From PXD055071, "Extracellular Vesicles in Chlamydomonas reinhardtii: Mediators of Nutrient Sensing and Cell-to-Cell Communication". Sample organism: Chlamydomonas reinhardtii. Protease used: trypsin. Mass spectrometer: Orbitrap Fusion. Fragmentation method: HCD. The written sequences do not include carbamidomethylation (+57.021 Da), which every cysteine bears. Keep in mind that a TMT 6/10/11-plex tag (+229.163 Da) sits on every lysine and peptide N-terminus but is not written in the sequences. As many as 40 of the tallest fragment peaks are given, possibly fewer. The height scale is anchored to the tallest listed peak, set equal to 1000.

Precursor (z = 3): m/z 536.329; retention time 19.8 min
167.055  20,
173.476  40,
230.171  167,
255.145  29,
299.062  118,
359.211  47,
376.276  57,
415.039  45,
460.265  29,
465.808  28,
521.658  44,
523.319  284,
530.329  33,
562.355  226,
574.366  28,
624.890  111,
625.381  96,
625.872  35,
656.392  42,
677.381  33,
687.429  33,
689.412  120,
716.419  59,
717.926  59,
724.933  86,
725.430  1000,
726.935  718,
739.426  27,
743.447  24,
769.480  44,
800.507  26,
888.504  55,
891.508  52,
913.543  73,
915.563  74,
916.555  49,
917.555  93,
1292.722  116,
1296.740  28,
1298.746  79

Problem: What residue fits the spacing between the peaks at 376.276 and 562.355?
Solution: The separation is 186.079, consistent with tryptophan (W) at residue mass 186.079.

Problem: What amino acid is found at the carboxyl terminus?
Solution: That is lysine (K).

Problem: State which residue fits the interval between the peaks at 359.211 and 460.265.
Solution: Between the peaks lies a gap of 101.054, matching threonine (T), for which the residue mass is 101.048.

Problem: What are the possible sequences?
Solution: ETLKDWK - firm, 99%

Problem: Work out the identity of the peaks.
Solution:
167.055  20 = n/a,
173.476  40 = n/a,
230.171  167 = whole tag,
255.145  29 = n/a,
299.062  118 = n/a,
359.211  47 = b1,
376.276  57 = y1,
415.039  45 = n/a,
460.265  29 = b2,
465.808  28 = b4^2,
521.658  44 = n/a,
523.319  284 = b5^2,
530.329  33 = precursor-H2O^3,
562.355  226 = y2,
574.366  28 = y5^2,
624.890  111 = y6^2,
625.381  96 = n/a,
625.872  35 = n/a,
656.392  42 = n/a,
677.381  33 = y3,
687.429  33 = n/a,
689.412  120 = n/a,
716.419  59 = n/a,
717.926  59 = n/a,
724.933  86 = n/a,
725.430  1000 = n/a,
726.935  718 = n/a,
739.426  27 = n/a,
743.447  24 = n/a,
769.480  44 = n/a,
800.507  26 = n/a,
888.504  55 = n/a,
891.508  52 = n/a,
913.543  73 = n/a,
915.563  74 = n/a,
916.555  49 = n/a,
917.555  93 = n/a,
1292.722  116 = n/a,
1296.740  28 = n/a,
1298.746  79 = n/a

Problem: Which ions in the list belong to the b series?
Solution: b1, b2, b4 and b5.